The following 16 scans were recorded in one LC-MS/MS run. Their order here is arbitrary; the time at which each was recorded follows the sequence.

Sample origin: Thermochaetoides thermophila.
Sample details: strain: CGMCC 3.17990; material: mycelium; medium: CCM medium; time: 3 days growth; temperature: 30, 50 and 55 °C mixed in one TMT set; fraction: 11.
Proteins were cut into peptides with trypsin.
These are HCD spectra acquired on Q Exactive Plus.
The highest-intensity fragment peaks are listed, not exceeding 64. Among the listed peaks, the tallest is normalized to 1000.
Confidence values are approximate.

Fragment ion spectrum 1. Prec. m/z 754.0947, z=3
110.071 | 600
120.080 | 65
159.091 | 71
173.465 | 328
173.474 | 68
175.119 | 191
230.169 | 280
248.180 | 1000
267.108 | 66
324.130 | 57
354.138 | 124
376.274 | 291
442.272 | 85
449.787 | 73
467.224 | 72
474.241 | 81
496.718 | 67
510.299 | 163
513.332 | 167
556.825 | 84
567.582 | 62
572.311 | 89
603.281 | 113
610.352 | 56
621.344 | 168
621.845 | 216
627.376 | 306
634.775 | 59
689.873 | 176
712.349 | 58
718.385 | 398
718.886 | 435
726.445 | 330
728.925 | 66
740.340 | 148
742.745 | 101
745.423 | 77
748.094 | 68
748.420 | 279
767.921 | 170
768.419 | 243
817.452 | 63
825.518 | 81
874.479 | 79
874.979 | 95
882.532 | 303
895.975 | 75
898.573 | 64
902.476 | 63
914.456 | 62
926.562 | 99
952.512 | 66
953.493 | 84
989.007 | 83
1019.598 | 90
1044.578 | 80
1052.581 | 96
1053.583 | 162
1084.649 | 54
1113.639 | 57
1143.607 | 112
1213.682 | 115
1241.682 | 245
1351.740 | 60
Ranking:
#1 [+229.1629]-RIEQGIWEHGVVNHK[+229.1629]: 0.99
Peak labels: 110.071 immonium H; 159.091 immonium W; 230.169 cleaved tag; 267.108 EH internal; 324.130 EHG internal; 376.274 y1; 510.299 y7(2+); 513.332 y2; 556.825 b7(2+); 610.352 y3-17; 621.344 b8(2+); 621.845 b8(2+) M+1; 627.376 y3; 689.873 b9(2+); 718.385 b10(2+); 718.886 b10(2+) M+1; 726.445 y4; 748.094 p-18(3+); 748.420 p-17(3+); 767.921 b11(2+); 768.419 b11(2+) M+1; 817.452 b12(2+); 825.518 y5; 874.479 b13(2+); 874.979 b13(2+) M+1; 882.532 y6; 926.562 b6; 1019.598 y7; 1213.682 a8; 1241.682 b8
Eluted at 15.5 min

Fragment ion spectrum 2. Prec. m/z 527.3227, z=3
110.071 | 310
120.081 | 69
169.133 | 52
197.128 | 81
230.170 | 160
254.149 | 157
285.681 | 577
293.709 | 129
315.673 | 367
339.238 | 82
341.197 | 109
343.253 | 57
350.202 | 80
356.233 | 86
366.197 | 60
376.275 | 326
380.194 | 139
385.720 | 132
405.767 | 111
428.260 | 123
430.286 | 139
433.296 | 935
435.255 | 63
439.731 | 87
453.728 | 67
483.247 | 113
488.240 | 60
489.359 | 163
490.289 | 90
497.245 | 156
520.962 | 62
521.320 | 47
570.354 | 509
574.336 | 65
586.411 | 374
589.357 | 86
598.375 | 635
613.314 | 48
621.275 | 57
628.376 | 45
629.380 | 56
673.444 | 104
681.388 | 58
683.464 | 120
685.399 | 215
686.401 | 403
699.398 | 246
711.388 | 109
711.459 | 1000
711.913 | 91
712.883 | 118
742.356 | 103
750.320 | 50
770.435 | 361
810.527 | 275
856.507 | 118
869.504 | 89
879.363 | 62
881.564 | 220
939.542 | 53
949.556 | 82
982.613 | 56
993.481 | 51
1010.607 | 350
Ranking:
#1 [+229.1629]-LSPALVAEHGK[+229.1629]: 0.99
Peak labels: 110.071 immonium H; 230.170 cleaved tag; 285.681 y3(2+); 341.197 y4-18(2+); 343.253 b1; 350.202 y4(2+); 376.275 y1; 385.720 y5(2+); 430.286 b2; 433.296 y2; 435.255 y6(2+); 521.320 p-18(3+); 570.354 y3; 574.336 b9(2+); 598.375 b4; 681.388 y4-18; 683.464 a5; 699.398 y4; 711.459 b5; 770.435 y5; 810.527 b6; 869.504 y6; 881.564 b7; 982.613 a8; 1010.607 b8
Apparently also in the isolation window: [+229.1629]-REDEFSPLK[+229.1629] (3+, m/z 526.97): 489.359 y2; 586.411 y3; 673.444 y4; 949.556 y6; 993.481 b6
Eluted at 17.6 min

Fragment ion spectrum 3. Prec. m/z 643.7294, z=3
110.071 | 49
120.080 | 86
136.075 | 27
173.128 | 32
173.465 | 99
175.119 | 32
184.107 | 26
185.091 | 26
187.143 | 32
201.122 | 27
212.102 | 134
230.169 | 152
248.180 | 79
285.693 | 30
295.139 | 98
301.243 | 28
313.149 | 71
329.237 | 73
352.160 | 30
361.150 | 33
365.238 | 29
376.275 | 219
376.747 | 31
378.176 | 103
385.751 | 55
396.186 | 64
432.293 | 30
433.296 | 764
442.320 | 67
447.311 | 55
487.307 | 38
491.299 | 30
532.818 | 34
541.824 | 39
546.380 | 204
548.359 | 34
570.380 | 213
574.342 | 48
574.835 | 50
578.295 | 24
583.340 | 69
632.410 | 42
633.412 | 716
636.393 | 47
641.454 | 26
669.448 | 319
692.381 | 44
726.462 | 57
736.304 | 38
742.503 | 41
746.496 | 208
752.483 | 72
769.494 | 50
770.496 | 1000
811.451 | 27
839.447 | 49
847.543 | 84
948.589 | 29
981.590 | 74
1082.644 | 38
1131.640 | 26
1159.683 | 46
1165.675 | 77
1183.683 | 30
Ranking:
#1 [+229.1629]-VLQVTPNTTISLGK[+229.1629]: 0.99
Peak labels: 173.128 VT-28 internal; 184.107 PN-28 internal; 201.122 VT internal; 212.102 PN internal; 230.169 cleaved tag; 295.139 TPN-18 internal; 301.243 a1; 313.149 TPN internal; 329.237 b1; 365.238 y5-17(2+); 376.275 y1; 433.296 y2; 442.320 b2; 546.380 y3; 570.380 b3; 633.412 y4; 641.454 a4; 669.448 b4; 742.503 a5; 746.496 y5; 752.483 b5-18; 770.496 b5; 847.543 y6; 948.589 y7; 981.590 b7; 1082.644 b8; 1159.683 y9; 1165.675 b9-18; 1183.683 b9
Eluted at 26.6 min

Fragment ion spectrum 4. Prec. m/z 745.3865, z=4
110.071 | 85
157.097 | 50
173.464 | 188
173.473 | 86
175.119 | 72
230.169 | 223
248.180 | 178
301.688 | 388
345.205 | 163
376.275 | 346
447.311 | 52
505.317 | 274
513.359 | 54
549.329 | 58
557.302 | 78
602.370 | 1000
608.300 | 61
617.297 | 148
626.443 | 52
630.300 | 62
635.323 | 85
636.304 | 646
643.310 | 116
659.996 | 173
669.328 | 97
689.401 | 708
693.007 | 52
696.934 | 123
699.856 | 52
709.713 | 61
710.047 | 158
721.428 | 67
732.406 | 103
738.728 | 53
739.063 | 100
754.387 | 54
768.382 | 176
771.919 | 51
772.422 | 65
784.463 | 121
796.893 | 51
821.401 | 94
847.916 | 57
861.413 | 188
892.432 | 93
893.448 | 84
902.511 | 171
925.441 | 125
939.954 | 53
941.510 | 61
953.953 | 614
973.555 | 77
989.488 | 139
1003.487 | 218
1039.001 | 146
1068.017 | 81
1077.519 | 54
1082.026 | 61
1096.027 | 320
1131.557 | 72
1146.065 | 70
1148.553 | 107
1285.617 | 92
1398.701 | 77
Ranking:
#1 [+229.1629]-EEFWAGQAHIHGEQGVAGGVSPEK[+229.1629]: 0.90
Peak labels: 110.071 immonium H; 157.097 GV internal; 230.169 cleaved tag; 301.688 y3(2+); 345.205 y4(2+); 376.275 y1; 505.317 y2; 602.370 y3; 617.297 b14(3+); 635.323 b3; 636.304 b15(3+); 643.310 b9(2+); 669.328 b16(3+); 689.401 y4; 693.007 b17(3+); 699.856 b10(2+); 768.382 b11(2+); 796.893 b12(2+); 821.401 b4; 861.413 b13(2+); 892.432 b5; 902.511 y7; 925.441 b14(2+); 953.953 b15(2+); 973.555 y8; 1003.487 b16(2+); 1039.001 b17(2+); 1077.519 b7; 1096.027 b19(2+); 1148.553 b8; 1285.617 b9; 1398.701 b10
Eluted at 19.2 min

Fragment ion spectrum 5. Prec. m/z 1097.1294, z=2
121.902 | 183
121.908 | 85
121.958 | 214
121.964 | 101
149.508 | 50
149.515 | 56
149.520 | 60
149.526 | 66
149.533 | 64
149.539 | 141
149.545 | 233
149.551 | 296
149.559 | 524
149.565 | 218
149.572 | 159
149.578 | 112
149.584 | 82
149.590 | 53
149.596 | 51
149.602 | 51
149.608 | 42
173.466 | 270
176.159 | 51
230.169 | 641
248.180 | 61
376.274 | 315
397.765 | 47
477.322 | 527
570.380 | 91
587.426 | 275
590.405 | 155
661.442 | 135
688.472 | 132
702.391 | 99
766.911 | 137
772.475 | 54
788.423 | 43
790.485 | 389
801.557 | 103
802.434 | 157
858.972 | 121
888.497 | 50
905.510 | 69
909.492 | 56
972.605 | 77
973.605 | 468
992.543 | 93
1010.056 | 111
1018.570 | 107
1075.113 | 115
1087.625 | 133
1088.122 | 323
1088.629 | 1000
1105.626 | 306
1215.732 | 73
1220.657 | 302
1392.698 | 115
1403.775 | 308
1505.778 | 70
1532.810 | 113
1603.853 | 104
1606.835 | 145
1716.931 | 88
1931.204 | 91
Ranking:
#1 [+229.1629]-K[+229.1629]TIGDDLSDEAITK[+229.1629]: 0.99
Peak labels: 230.169 cleaved tag; 376.274 y1; 477.322 y2; 587.426 b1; 590.405 y3; 661.442 y4; 688.472 b2; 702.391 b9(2+); 766.911 b10(2+); 772.475 y5-18; 790.485 y5; 801.557 b3; 802.434 b11(2+); 858.972 b12(2+); 905.510 y6; 909.492 b13(2+); 973.605 b5; 992.543 y7; 1087.625 y8-18; 1088.122 p-18(2+); 1088.629 b6; 1105.626 y8; 1220.657 y9; 1392.698 y11; 1403.775 b9; 1505.778 y12; 1532.810 b10; 1603.853 b11; 1606.835 y13; 1716.931 b12
Eluted at 20.3 min

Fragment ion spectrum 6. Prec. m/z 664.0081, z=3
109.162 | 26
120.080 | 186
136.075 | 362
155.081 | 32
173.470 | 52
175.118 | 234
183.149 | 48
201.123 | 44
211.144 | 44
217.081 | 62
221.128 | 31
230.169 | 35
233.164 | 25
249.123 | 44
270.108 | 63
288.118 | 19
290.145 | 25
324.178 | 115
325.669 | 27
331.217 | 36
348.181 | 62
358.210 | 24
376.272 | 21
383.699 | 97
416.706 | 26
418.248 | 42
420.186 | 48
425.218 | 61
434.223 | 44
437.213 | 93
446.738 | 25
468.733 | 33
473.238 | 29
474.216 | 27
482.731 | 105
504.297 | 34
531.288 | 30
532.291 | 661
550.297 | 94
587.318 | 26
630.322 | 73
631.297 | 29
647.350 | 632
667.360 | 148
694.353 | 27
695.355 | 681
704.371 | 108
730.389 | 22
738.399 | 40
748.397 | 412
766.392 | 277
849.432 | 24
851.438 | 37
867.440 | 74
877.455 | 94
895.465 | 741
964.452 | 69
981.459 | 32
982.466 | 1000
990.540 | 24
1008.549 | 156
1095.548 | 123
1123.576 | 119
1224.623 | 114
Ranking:
#1 [+229.1629]-TSNYATDIFTPLFDR: 0.99
Peak labels: 120.080 immonium F; 136.075 immonium Y; 175.118 y1; 183.149 PL-28 internal; 211.144 PL internal; 217.081 TD internal; 221.128 FT-28 internal; 230.169 cleaved tag; 249.123 FT internal; 270.108 ATD-18 internal; 288.118 ATD internal; 290.145 y2; 324.178 y5(2+); 331.217 b1; 358.210 PLF internal; 418.248 b2; 420.186 y3-17; 437.213 y3; 473.238 PLFD internal; 504.297 a3; 532.291 b3; 550.297 y4; 630.322 y5-17; 647.350 y5; 667.360 a4; 695.355 b4; 730.389 y6-18; 738.399 a5; 748.397 y6; 766.392 b5; 849.432 b6-18; 867.440 b6; 877.455 y7-18; 895.465 y7; 964.452 b7-18; 982.466 b7; 990.540 y8-18; 1008.549 y8; 1095.548 b8; 1123.576 y9; 1224.623 y10
Eluted at 33.4 min

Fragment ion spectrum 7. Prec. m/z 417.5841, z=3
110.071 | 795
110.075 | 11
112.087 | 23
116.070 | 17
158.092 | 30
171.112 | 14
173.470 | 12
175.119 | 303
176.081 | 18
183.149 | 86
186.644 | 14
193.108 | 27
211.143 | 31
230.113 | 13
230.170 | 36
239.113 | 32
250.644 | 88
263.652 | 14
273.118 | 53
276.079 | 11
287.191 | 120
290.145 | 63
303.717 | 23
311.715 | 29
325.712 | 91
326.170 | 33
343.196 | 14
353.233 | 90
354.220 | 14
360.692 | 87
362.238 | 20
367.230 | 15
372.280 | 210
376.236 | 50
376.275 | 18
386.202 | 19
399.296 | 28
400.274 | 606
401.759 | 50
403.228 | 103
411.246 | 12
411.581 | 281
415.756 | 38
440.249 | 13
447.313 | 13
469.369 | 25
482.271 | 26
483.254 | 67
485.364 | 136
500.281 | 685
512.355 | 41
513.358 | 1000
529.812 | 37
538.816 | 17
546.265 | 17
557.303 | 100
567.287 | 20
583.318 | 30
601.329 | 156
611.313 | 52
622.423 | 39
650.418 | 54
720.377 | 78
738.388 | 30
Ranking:
#1 [+229.1629]-GILHTPIDR: 0.99
Peak labels: 110.071 immonium H; 112.087 immonium R-17; 158.092 y1-17; 175.119 y1; 183.149 PI-28 internal; 211.143 PI internal; 230.170 cleaved tag; 239.113 HT internal; 250.644 y4(2+); 273.118 y2-17; 287.191 b1; 290.145 y2; 325.712 b4(2+); 326.170 PID internal; 360.692 y6-18(2+); 367.230 b5-18(2+); 372.280 a2; 376.236 b5(2+); 386.202 y3-17; 400.274 b2; 403.228 y3; 411.581 p-18(3+); 415.756 b6-18(2+); 482.271 y4-18; 483.254 y4-17; 485.364 a3; 500.281 y4; 513.358 b3; 529.812 b8-18(2+); 538.816 b8(2+); 583.318 y5-18; 601.329 y5; 622.423 a4; 650.418 b4; 720.377 y6-18; 738.388 y6
Eluted at 15.1 min

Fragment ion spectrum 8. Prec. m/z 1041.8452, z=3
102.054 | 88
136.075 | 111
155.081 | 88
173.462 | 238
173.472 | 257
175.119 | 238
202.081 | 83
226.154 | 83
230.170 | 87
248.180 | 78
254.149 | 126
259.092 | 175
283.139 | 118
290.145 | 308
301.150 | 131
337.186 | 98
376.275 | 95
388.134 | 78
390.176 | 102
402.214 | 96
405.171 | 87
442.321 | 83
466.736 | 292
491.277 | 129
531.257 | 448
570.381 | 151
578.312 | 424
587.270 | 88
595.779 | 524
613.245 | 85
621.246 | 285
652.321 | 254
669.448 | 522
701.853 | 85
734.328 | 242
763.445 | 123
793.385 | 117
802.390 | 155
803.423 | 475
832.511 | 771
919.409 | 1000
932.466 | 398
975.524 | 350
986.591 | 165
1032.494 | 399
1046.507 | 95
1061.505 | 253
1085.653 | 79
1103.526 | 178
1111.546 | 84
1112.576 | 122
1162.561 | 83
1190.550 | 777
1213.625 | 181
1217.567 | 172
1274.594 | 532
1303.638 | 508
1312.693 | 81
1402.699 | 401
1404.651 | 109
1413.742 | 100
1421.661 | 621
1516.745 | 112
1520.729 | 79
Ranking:
#1 [+229.1629]-FNSPQEEELVNSVFGNAIGQLSEDDR: 0.90
Peak labels: 102.054 immonium E; 175.119 y1; 202.081 NS internal; 230.170 cleaved tag; 259.092 EE internal; 283.139 VNS-18 internal; 290.145 y2; 301.150 VNS internal; 388.134 EEE internal; 390.176 FGNA internal; 405.171 y3; 491.277 b2; 578.312 b3; 613.245 PQEEE internal; 621.246 y5; 734.328 y6; 803.423 b5; 919.409 y8; 932.466 b6; 1032.494 y9; 1061.505 b7; 1103.526 y10; 1162.561 a8; 1190.550 b8; 1217.567 y11; 1274.594 y12; 1303.638 b9; 1402.699 b10; 1421.661 y13; 1516.745 b11; 1520.729 y14
Eluted at 35.5 min

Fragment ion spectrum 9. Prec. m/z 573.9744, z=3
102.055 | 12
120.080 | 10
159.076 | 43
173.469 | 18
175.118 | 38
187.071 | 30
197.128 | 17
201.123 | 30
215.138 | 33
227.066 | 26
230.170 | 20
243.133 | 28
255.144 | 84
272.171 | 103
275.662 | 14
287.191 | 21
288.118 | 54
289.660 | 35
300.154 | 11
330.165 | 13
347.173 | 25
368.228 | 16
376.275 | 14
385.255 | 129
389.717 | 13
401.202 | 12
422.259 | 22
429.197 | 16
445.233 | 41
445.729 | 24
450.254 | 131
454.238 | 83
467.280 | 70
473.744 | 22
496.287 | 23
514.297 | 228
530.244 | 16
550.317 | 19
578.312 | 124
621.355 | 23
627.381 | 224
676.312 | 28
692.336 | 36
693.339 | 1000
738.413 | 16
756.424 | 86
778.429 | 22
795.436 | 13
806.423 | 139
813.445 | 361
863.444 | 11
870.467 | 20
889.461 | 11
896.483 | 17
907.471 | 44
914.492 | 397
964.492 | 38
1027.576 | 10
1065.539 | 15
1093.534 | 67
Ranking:
#1 [+229.1629]-GYQDITGEIELPR: 0.99
Peak labels: 102.055 immonium E; 159.076 TG internal; 175.118 y1; 187.071 GE internal; 197.128 IT-18 internal; 215.138 IT internal; 230.170 cleaved tag; 243.133 EI internal; 255.144 y2-17; 272.171 y2; 287.191 b1; 288.118 TGE internal; 300.154 GEI internal; 330.165 DIT internal; 368.228 y3-17; 385.255 y3; 401.202 ITGE internal; 422.259 a2; 429.197 GEIE internal; 450.254 b2; 496.287 y4-18; 514.297 y4; 550.317 a3; 578.312 b3; 627.381 y5; 676.312 b4-17; 693.339 b4; 738.413 y6-18; 756.424 y6; 778.429 a5; 795.436 y7-18; 806.423 b5; 813.445 y7; 889.461 b6-18; 896.483 y8-18; 907.471 b6; 914.492 y8; 964.492 b7; 1027.576 y9; 1065.539 a8; 1093.534 b8
Eluted at 25.7 min

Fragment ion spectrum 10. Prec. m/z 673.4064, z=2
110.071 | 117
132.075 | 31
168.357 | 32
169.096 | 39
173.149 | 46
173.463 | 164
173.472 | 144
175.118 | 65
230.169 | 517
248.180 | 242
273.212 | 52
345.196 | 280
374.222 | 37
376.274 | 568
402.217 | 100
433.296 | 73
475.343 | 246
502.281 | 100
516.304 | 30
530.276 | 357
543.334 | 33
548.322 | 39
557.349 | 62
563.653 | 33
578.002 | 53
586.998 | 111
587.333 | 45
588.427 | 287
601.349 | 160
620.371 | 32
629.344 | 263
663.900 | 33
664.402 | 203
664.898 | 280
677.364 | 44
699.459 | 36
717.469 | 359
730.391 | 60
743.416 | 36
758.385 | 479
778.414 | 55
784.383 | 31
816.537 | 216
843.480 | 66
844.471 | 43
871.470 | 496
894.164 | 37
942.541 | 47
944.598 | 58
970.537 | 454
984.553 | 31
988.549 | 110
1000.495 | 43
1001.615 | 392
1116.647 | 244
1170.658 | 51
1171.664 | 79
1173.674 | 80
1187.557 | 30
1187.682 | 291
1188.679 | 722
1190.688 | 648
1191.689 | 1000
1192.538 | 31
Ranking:
#1 [+229.1629]-DGQVELVK[+229.1629]: 0.99
Peak labels: 230.169 cleaved tag; 345.196 b1; 374.222 a2; 376.274 y1; 402.217 b2; 475.343 y2; 502.281 a3; 530.276 b3; 588.427 y3; 601.349 a4; 629.344 b4; 664.402 p-18(2+); 664.898 p-17(2+); 699.459 y4-18; 717.469 y4; 730.391 a5; 758.385 b5; 816.537 y5; 843.480 a6; 871.470 b6; 942.541 a7; 944.598 y6; 970.537 b7; 1001.615 y7
Eluted at 17.7 min

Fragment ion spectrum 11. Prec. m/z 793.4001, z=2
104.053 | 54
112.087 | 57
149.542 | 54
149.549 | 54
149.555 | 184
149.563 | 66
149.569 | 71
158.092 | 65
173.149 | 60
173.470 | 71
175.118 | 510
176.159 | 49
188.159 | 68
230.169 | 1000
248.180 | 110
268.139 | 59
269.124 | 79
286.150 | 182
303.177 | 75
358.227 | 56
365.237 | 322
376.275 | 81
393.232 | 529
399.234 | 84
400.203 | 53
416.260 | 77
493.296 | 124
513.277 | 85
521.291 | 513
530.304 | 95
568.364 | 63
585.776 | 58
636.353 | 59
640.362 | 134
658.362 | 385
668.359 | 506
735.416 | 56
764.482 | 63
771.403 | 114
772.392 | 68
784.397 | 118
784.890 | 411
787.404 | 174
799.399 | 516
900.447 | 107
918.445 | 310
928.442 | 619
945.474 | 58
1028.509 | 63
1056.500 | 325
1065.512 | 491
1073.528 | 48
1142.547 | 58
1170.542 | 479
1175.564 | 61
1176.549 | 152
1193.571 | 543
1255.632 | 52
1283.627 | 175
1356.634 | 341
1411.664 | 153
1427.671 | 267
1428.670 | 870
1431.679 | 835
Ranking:
#1 [+229.1629]-YQFMEQNLQR: 0.99
Peak labels: 104.053 immonium M; 112.087 immonium R-17; 158.092 y1-17; 175.118 y1; 230.169 cleaved tag; 286.150 y2-17; 303.177 y2; 365.237 a1; 393.232 b1; 399.234 y3-17; 416.260 y3; 493.296 a2; 513.277 y4-17; 521.291 b2; 530.304 y4; 640.362 a3; 658.362 y5; 668.359 b3; 771.403 a4; 784.397 p-18(2+); 784.890 p-17(2+); 787.404 y6; 799.399 b4; 900.447 a5; 918.445 y7; 928.442 b5; 1028.509 a6; 1056.500 b6; 1065.512 y8; 1142.547 a7; 1170.542 b7; 1175.564 y9-18; 1176.549 y9-17; 1193.571 y9; 1255.632 a8; 1283.627 b8
Eluted at 22.0 min

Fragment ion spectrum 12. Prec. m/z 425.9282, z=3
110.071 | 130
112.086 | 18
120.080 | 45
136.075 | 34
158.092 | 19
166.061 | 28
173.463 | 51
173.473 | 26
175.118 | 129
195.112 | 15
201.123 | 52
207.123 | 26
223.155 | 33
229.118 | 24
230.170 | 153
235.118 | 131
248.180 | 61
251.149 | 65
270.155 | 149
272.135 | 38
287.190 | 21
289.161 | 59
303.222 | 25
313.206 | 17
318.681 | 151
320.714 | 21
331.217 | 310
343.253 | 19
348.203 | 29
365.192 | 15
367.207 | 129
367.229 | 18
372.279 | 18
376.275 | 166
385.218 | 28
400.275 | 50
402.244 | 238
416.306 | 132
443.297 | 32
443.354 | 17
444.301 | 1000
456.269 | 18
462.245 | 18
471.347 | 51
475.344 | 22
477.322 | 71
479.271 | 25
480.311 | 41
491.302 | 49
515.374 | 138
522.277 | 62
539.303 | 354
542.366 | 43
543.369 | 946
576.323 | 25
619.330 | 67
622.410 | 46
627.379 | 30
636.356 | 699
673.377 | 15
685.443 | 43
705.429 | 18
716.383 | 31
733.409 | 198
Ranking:
#1 [+229.1629]-TLVPPHLNR: 0.99
Peak labels: 110.071 immonium H; 112.086 immonium R-17; 158.092 y1-17; 175.118 y1; 195.112 PP internal; 207.123 PH-28 internal; 223.155 HL-28 internal; 230.170 cleaved tag; 235.118 PH internal; 251.149 HL internal; 270.155 y4(2+); 272.135 y2-17; 289.161 y2; 303.222 a1; 318.681 y5(2+); 331.217 b1; 348.203 PHL internal; 365.192 HLN internal; 367.207 y6(2+); 385.218 y3-17; 402.244 y3; 416.306 a2; 444.301 b2; 462.245 PHLN internal; 515.374 a3; 522.277 y4-17; 539.303 y4; 543.369 b3; 619.330 y5-17; 622.410 b4-18; 636.356 y5; 716.383 y6-17; 733.409 y6
Eluted at 15.1 min

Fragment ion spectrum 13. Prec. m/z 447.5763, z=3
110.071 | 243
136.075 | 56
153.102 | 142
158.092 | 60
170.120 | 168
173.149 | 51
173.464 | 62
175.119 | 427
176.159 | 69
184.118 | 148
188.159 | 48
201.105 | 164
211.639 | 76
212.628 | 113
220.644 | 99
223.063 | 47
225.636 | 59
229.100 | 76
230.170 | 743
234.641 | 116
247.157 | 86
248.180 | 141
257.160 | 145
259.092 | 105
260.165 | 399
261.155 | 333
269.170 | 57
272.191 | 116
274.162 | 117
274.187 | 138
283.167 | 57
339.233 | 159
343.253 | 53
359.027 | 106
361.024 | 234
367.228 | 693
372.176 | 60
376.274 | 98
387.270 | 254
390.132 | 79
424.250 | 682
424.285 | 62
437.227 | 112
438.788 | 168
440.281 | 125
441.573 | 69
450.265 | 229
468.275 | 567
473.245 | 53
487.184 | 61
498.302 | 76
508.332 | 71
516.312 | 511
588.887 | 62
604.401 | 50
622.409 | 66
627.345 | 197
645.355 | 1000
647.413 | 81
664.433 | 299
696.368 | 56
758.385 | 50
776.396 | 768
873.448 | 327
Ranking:
#1 [+229.1629]-HTPMEEIVR: 0.99
Peak labels: 110.071 immonium H; 158.092 y1-17; 175.119 y1; 184.118 b1(2+); 201.105 PM-28 internal; 225.636 b2-18(2+); 229.100 PM internal; 230.170 cleaved tag; 234.641 b2(2+); 257.160 y2-17; 259.092 EE internal; 274.162 b3-18(2+); 274.187 y2; 283.167 b3(2+); 339.233 a1; 367.228 b1; 372.176 EEI internal; 387.270 y3; 390.132 MEE internal; 437.227 y7(2+); 440.281 a2; 441.573 p-18(3+); 450.265 b2-18; 468.275 b2; 487.184 PMEE internal; 498.302 y4-18; 516.312 y4; 627.345 y5-18; 645.355 y5; 696.368 b4; 758.385 y6-18; 776.396 y6; 873.448 y7
Eluted at 14.4 min

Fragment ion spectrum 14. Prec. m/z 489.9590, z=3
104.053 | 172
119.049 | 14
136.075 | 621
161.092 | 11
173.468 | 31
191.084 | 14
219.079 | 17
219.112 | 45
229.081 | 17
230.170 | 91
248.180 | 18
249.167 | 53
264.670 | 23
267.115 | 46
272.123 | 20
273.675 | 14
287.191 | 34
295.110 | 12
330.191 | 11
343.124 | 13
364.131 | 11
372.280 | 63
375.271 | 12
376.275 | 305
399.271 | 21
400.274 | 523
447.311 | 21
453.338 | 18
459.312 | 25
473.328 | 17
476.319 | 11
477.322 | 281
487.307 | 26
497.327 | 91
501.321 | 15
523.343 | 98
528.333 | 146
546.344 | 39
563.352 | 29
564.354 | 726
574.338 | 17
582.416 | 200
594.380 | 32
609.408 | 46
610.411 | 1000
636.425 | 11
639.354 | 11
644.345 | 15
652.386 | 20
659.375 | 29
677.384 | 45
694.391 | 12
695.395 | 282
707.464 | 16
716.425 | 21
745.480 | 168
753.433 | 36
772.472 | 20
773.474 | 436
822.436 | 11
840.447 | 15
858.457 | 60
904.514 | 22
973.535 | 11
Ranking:
#1 [+229.1629]-GLPLYMSTK[+229.1629]: 0.99
Peak labels: 104.053 immonium M; 136.075 immonium Y; 191.084 MS-28 internal; 219.079 MS internal; 230.170 cleaved tag; 267.115 YM-28 internal; 273.675 y3-18(2+); 287.191 b1; 295.110 YM internal; 372.280 a2; 376.275 y1; 400.274 b2; 459.312 y2-18; 477.322 y2; 497.327 b3; 546.344 y3-18; 564.354 y3; 582.416 a4; 610.411 b4; 677.384 y4-18; 695.395 y4; 745.480 a5; 773.474 b5; 840.447 y5-18; 858.457 y5; 904.514 b6; 973.535 b7-18
Eluted at 25.6 min

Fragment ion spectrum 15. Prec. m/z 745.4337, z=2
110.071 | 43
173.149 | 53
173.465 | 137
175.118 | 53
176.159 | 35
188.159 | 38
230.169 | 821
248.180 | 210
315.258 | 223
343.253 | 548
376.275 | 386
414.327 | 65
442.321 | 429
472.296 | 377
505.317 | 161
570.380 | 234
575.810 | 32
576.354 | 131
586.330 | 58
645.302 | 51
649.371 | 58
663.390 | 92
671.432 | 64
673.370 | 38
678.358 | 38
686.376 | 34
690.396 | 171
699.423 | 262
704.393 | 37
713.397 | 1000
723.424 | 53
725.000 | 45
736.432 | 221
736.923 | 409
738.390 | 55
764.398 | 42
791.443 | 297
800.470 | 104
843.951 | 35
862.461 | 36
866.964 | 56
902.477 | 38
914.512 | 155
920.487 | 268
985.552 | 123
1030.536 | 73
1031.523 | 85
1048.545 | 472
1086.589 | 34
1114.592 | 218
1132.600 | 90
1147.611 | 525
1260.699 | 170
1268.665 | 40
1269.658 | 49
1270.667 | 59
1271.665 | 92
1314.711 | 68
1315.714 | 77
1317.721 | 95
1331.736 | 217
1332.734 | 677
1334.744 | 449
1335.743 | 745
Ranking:
#1 [+229.1629]-LVQETNAEK[+229.1629]: 0.99
Peak labels: 230.169 cleaved tag; 315.258 a1; 343.253 b1; 376.275 y1; 414.327 a2; 442.321 b2; 505.317 y2; 570.380 b3; 576.354 y3; 673.370 y4-17; 690.396 y4; 699.423 b4; 736.432 p-18(2+); 736.923 p-17(2+); 791.443 y5; 800.470 b5; 902.477 y6-18; 914.512 b6; 920.487 y6; 985.552 b7; 1030.536 y7-18; 1031.523 y7-17; 1048.545 y7; 1086.589 a8; 1114.592 b8; 1147.611 y8
Eluted at 14.7 min

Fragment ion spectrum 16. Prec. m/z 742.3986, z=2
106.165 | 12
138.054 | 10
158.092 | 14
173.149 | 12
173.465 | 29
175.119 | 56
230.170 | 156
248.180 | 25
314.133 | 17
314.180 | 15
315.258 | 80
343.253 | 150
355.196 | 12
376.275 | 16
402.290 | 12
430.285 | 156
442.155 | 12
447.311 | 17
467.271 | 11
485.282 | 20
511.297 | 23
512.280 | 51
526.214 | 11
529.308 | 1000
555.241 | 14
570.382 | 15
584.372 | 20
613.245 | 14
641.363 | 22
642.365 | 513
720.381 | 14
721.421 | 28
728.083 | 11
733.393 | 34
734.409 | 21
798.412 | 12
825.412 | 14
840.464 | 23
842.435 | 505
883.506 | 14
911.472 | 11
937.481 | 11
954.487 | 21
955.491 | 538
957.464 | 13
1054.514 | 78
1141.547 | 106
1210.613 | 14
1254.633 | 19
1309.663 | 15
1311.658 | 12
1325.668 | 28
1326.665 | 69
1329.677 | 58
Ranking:
#1 [+229.1629]-ISPDPTDPTGVR: 0.99
Peak labels: 158.092 y1-17; 175.119 y1; 230.170 cleaved tag; 314.133 DPT internal; 314.180 y3-17; 315.258 a1; 343.253 b1; 355.196 PTGV internal; 402.290 a2; 430.285 b2; 511.297 y5-18; 512.280 y5-17; 526.214 PDPTD internal; 529.308 y5; 642.365 b4; 733.393 p-18(2+); 825.412 y8-17; 840.464 b6; 842.435 y8; 937.481 b7-18; 955.491 b7; 957.464 y9; 1054.514 y10; 1141.547 y11; 1210.613 b10
Eluted at 15.8 min